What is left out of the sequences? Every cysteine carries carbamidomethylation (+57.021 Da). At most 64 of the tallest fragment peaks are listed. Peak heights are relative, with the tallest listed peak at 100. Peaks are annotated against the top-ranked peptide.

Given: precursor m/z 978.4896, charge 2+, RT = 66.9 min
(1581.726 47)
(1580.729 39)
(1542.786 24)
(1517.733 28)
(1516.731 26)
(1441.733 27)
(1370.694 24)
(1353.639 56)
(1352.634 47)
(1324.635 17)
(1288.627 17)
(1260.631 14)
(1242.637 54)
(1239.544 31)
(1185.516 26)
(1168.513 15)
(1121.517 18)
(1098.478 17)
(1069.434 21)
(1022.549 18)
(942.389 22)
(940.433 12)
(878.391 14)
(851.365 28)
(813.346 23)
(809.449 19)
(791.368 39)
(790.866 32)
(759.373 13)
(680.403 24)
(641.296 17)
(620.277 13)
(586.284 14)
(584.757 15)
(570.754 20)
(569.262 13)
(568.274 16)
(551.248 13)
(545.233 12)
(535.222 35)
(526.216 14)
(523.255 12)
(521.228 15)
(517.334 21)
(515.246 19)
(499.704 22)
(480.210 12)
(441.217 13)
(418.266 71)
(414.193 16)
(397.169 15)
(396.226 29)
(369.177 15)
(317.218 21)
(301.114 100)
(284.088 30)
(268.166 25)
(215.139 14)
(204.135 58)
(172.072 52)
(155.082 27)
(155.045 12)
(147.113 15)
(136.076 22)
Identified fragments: 301.11: b3, 418.27: y4, 204.14: y2, 1242.64: y11, 172.07: b2, 284.09: b3-NH3, 1441.73: y13, 1370.69: y12, 1542.79: y14, 680.40: y6, 136.08: immonium Y, 317.22: y3, 517.33: y5, 809.45: y7, 515.25: b5, 1022.55: y9, 568.27: b6-H2O, 397.17: b4-NH3, 147.11: y1, 586.28: b6, 215.14: int(LT), 569.26: b6-NH3, 155.05: b2-NH3
Proposed peptide: GNELTAQGYNVEYVTIGK (confident)
Calculated monoisotopic mass: 1954.9636 Da
Precursor mass error: +0.5 ppm
Explained intensity: 43%
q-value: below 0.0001
Source protein: ATP synthase gamma chain, chloroplastic (ATP, D8LBF0)
Protein positions: 160-177
Protein's organism: Ectocarpus siliculosus
Order not shown by the fragments: G1-N2, G8-Y9, N10-V11
Likely also present: GRGGSTGYDM[Oxidation]AVALPGLQSGVEGDAEM[Oxidation]FK [z=3] - 441.22: y3, 641.30: y5, 813.35: y7, 851.37: b9, 942.39: y8, 1069.43: b11, 1098.48: y10, 1168.51: b12, 1185.52: y11, 1239.54: b13, 1352.63: b14, 1580.73: y15

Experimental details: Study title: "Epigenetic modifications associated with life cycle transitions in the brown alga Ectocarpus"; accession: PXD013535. Source species: Ectocarpus siliculosus. Recorded for this sample: strain: Ec32; material: histones from isolated nuclei; extract: acid-extracted histones, SDS-PAGE gel band, protease digest. Peptides were generated by digestion with trypsin. Precursors were fragmented using HCD; instrument: Q Exactive HF-X.